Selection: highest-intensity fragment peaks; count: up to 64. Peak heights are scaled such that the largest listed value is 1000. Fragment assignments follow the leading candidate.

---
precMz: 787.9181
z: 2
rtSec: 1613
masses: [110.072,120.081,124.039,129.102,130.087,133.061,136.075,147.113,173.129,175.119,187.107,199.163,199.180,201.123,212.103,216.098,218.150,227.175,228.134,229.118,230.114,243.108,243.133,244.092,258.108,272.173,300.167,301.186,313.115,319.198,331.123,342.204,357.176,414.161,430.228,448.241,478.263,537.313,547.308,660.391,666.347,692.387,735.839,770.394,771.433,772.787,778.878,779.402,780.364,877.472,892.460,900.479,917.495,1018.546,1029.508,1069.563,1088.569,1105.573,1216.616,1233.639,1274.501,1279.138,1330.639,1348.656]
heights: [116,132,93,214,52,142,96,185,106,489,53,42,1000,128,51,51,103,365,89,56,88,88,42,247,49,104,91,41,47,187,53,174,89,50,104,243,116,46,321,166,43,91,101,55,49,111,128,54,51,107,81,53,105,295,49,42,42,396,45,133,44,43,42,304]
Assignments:
147.113	y1
218.150	y2
319.198	y3
448.241	y4
547.308	y5
660.391	y6
917.495	y8
1018.546	y9
1105.573	y10
1233.639	y11
1348.656	y12
227.175	b2
342.204	b3
129.102	y1-H2O
130.087	y1-NH3
201.123	y2-NH3
301.186	y3-H2O
430.228	y4-H2O
771.433	y7-H2O
1216.616	y11-NH3
1330.639	y12-H2O
199.180	a2
779.402	prec-NH3^2
212.103	internal TQ-H2O
216.098	internal QS
229.118	internal ID
230.114	internal TQ
243.133	internal EI
244.092	internal DQ
258.108	internal QE
313.115	internal DQS-H2O
331.123	internal DQS
357.176	internal IDQ
Match: LIDQSTQEIVETAK, very high
Modified residues: none | Elemental formula: C67H115N17O26 | Monoisotopic mass: 1573.8199 Da | Mass error: +1.1 ppm | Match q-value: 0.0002 | Neutral mass: 1573.822 Da | Stretches of unproven order: Q7-E8

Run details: Proteolytic enzyme: trypsin. Recorded on Q Exactive.